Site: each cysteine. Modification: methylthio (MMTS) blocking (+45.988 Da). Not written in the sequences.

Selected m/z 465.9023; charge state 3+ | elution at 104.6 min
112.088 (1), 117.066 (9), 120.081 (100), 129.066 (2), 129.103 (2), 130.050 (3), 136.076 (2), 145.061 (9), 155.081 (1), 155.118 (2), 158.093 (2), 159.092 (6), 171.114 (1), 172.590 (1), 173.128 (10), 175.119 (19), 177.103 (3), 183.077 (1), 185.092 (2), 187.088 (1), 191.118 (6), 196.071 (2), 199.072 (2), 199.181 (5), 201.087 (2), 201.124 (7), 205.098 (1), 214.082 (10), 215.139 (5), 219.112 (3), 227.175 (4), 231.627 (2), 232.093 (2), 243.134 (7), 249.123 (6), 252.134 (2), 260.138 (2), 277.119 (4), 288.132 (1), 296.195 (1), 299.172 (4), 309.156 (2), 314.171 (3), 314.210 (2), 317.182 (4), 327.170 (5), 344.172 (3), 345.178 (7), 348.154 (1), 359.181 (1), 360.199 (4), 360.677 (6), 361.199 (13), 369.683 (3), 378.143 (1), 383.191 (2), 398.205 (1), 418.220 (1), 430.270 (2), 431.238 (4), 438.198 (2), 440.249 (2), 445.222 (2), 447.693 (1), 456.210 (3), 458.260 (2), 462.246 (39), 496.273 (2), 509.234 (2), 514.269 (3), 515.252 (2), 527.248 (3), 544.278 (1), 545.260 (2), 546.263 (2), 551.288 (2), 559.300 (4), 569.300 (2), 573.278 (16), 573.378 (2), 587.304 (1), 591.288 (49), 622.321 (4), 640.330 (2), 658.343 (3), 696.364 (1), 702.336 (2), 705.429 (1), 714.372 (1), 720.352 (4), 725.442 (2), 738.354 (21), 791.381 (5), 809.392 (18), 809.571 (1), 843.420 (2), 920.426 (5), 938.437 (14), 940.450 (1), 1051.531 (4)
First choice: GSSLIEAFETWR 99%
Formula: C63H94N16O20; Precursor error: +1.5 ppm; Backbone bonds with an ion: 10 of 11; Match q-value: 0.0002; Source protein: Dihydropyrimidinase (Dpys, Q63150); Neutral mass: 1394.685 Da; Order not fixed by the main ion series: G1-S2
Labelled peaks: imm R-NH3 (112.088); a2 (117.066); imm F (120.081); b2 (145.061); y1-NH3 (158.093); imm W (159.092); y2-NH3^2+ (172.590); int(SL-CO) (173.128); y1 (175.119); int(EA-H2O) (183.077); int(AF-CO) (191.118); int(LI-CO) (199.181); int(EA) (201.087); int(SL) (201.124); b3-H2O (214.082); int(IE-CO) (215.139); int(AF) (219.112); int(LI) (227.175); y3^2+ (231.627); b3 (232.093); int(IE) (243.134); int(FE-CO) (249.123); int(TW-CO) (260.138); int(FE) (277.119); int(TW) (288.132); int(SLI-H2O) (296.195); int(IEA) (314.171); int(SLI) (314.210); a4 (317.182); b4-H2O (327.170); y2-NH3 (344.172); b4 (345.178); int(EAF) (348.154); y5-H2O^2+ (360.677); y2 (361.199); y5^2+ (369.683); b5-H2O (440.249); y3-NH3 (445.222); b5 (458.260); y3 (462.246); y4-H2O (573.278); b6 (587.304); y4 (591.288); b7-H2O (640.330); b7 (658.343); y5-H2O (720.352); y5 (738.354); y6-H2O (791.381); y6 (809.392); y7-H2O (920.426); y7 (938.437)

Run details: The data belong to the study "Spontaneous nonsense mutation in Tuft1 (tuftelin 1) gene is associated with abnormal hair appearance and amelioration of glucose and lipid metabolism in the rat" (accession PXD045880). Sampled organism(s): Rattus norvegicus. The sample: strain: BXH6 recombinant inbred; material: liver; genotype: Tuft1 nonsense mutant. Peptides were generated by digestion with trypsin. Tandem mass spectra were obtained on Orbitrap Exploris 480 by means of HCD fragmentation.